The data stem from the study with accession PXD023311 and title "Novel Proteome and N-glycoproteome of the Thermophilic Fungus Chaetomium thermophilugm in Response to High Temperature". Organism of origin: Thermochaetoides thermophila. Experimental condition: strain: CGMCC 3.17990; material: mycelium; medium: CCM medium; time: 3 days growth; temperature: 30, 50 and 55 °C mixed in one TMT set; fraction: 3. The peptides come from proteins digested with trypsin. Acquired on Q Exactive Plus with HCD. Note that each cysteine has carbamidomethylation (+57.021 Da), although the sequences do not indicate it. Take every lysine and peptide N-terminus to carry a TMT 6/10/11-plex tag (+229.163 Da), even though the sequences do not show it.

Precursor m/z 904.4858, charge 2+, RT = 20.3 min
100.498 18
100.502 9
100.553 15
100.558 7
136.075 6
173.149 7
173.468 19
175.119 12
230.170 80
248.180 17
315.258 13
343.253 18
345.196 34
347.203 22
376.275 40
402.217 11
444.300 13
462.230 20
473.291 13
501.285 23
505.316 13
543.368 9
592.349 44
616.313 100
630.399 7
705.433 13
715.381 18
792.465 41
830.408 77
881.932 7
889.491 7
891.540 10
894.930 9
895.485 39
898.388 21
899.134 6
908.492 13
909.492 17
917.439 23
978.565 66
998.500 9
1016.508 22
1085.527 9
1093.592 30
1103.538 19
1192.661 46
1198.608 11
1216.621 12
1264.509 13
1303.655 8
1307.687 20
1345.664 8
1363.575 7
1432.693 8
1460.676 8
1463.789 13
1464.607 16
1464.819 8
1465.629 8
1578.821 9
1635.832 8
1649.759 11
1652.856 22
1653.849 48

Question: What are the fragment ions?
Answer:
376.275	y1 +K
505.316	y2 +E
592.349	y3 +S
705.433	y4 +I
792.465	y5 +S
891.540	y6 +V
978.565	y7 +S
1093.592	y8 +D
1192.661	y9 +V
1307.687	y10 +D
1463.789	y12 +GV
345.196	b1 +D
402.217	b2 +G
501.285	b3 +V
616.313	b4 +D
715.381	b5 +V
830.408	b6 +D
917.439	b7 +S
1016.508	b8 +V
1103.538	b9 +S
1216.621	b10 +I
1303.655	b11 +S
1432.693	b12 +E
998.500	b8-H2O
1085.527	b9-H2O
1198.608	b10-H2O
473.291	a3
895.485	p-H2O++
230.170	tag ion

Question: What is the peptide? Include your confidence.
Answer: DGVDVDSVSISEK (confidence 99%)

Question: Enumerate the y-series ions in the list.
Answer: y1, y2, y3, y4, y5, y6, y7, y8, y9, y10 and y12.

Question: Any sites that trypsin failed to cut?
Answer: None.

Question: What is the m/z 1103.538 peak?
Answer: Peak m/z 1103.538 -> b9: the first 9 residues (DGVDVDSVS), charge 1+.

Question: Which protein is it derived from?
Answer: DUF1348-domain-containing protein (CTHT_0014350, G0S1P6, Chaetomium thermophilum), residues 139 to 151.